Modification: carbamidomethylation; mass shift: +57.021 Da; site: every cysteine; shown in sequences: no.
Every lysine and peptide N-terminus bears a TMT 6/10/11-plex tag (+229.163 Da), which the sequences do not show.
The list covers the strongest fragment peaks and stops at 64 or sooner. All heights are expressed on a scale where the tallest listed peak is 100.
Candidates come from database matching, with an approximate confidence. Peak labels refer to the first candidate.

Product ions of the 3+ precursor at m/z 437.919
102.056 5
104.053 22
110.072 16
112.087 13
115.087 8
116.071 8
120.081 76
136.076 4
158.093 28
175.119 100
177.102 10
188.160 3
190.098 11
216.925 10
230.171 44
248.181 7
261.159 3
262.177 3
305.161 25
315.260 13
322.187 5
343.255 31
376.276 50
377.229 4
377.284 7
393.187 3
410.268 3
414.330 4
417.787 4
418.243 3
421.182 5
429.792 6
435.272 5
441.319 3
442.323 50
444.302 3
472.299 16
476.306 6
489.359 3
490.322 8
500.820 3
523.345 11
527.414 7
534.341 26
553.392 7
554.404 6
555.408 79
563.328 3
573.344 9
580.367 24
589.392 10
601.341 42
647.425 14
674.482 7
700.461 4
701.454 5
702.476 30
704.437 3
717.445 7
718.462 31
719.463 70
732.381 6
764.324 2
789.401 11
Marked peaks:
376.276 y1
523.345 y2
262.177 y2^2+
580.367 y3
343.255 b1
472.299 b2
601.341 b3
732.381 b4
789.401 b5
315.260 a1
444.302 a2
573.344 a3
102.056 imm E
104.053 imm M
120.081 imm F
230.171 cleaved tag
Peptide call: LEEMGFK
Confidence: 0.70
Runners-up: IEEMGFK, 0.30
Measured neutral mass: 1310.735 Da

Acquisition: The biological source of the sample is Rattus norvegicus. Conditions of this sample: material: adenohypophysis; multiplexed conditions: negative control and GnRH (gonadorelin) treated. Enzyme: trypsin. The mass spectrometer used was Q Exactive HF, with HCD as the fragmentation method.